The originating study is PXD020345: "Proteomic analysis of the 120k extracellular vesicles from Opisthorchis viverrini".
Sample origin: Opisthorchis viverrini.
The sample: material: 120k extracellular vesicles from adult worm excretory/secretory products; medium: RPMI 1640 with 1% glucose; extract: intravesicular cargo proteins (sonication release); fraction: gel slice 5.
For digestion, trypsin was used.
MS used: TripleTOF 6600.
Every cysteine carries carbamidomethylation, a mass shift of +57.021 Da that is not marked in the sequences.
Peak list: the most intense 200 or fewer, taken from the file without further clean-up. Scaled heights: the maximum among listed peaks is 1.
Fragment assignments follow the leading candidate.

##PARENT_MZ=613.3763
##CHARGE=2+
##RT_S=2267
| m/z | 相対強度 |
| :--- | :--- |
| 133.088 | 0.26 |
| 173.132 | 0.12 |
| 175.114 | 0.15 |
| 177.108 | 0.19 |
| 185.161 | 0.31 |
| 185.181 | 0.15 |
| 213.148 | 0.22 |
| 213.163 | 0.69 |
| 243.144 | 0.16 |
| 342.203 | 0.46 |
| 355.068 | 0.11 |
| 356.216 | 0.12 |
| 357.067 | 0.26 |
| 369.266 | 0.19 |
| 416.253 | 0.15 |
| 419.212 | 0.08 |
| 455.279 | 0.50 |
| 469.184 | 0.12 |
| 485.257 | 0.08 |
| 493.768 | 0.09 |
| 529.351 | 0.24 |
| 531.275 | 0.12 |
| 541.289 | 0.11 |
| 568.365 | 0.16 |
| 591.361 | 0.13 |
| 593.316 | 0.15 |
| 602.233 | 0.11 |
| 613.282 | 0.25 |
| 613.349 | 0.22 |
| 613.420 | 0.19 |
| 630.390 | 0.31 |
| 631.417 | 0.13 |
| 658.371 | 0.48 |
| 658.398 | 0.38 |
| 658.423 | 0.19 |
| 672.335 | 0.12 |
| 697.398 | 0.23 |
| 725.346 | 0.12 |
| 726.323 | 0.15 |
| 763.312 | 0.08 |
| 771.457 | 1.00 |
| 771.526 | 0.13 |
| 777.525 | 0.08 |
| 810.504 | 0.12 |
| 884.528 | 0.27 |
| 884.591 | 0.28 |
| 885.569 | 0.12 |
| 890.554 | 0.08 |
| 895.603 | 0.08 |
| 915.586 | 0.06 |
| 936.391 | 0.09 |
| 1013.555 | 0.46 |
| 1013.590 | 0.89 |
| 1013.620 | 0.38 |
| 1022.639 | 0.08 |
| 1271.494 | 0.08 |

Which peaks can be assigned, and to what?
mz,ion
175.114,y1
416.253,y3
529.351,y4
658.398,y5
771.457,y6
884.528,y7
1013.590,y8
213.163,b2
342.203,b3
455.279,b4
568.365,b5
697.398,b6
810.504,b7
185.161,a2
356.216,int. IEL
485.257,int. ELLE

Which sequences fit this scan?
VIELLEILQR
ID confidence: confident
Other possibilities: none found

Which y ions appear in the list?
y1, y3, y4, y5, y6, y7 and y8.

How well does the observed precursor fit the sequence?
Computed m/z 613.3794, giving -5.0 ppm error.